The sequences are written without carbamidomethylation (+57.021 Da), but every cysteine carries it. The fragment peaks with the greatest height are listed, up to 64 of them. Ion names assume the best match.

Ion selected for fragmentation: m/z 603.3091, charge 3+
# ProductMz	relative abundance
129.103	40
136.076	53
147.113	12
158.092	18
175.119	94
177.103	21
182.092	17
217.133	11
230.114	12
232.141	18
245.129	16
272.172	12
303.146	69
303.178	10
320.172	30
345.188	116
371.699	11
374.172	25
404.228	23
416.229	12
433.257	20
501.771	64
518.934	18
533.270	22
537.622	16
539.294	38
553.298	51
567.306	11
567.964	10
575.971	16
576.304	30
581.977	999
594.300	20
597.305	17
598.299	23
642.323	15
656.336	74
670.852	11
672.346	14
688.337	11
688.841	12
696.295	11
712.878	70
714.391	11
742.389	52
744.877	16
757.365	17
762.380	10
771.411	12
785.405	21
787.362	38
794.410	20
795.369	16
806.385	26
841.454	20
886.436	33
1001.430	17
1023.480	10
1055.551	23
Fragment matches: 175.119: y1 +R, 303.178: y2 +Q, 404.228: y3 +T, 533.270: y4 +E, 345.188: y5(2+) +R, 501.771: y8(2+) +VVD, 688.337: y11(2+) +PM(+15.99)E, 744.877: y12(2+) +L, 320.172: b2 +YR, 433.257: b3 +L, 217.133: b3(2+), 806.385: b6 +PM(+15.99)E, 158.092: y1-NH3, 672.346: y5-NH3, 886.436: y7-NH3, 656.336: y11-CH4SO(2+), 712.878: y12-CH4SO(2+), 303.146: b2-NH3, 416.229: b3-NH3, 742.389: b6-CH4SO, 841.454: b7-CH4SO, 1055.551: b9-CH4SO, 581.977: parent-CH4SO(3+), 597.305: parent-H2O(3+), 136.076: imm. Y, 688.841: y11(2+) iso1
Likeliest peptide: YRLPM(+15.99)EVVDRETQR
Probability correct: 0.99
Modified residues: oxidation on M5 | Formula: C76H126N24O25S | Error: +0.4 ppm | Explained intensity: 75% | Cleavages seen: 8 of 13 | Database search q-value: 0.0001 | Neutral mass: 1806.905 Da

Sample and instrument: The sample is from Moorella thermoacetica ATCC 39073. Digestion enzyme: trypsin. Spectra from Exactive Plus, fragmentation method HCD.